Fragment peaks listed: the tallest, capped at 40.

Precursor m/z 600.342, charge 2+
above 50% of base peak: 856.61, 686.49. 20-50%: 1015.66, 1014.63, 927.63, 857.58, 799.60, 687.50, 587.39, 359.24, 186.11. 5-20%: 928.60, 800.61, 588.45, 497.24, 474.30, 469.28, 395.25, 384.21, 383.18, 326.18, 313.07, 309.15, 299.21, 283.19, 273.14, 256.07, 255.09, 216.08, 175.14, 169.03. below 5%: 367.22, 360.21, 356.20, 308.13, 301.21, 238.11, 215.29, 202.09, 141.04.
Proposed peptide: ANSAGIVIDAIR (confidence 99%)
Molecular formula: C51H90N16O17
Monoisotopic mass: 1198.6670 Da
Share of listed intensity explained: 87%
Taxon: Nitrosopumilus maritimus
Annotated peaks: 856.61: y8; 686.49: y6; 857.58: y8 M+1; 587.39: y5; 1014.63: y10; 186.11: b2; 687.50: y6 M+1; 927.63: y9; 359.24: y3; 1015.66: y10 M+1; 799.60: y7; 255.09: b3-H2O; 384.21: b5-NH3; 928.60: y9 M+1; 474.30: y4; 273.14: b3; 169.03: b2-NH3; 383.18: b5-H2O; 800.61: y7 M+1; 588.45: y5 M+1; 497.24: b6-NH3; 175.14: y1; 326.18: b4-H2O; 360.21: y3 M+1

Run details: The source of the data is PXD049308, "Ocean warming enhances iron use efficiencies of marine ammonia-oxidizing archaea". Species: Nitrosopumilus maritimus SCM1. enzyme=trypsin. Mass spectrometer: Orbitrap Fusion. Fragment masses are of low resolution, good to about 0.5 m/z.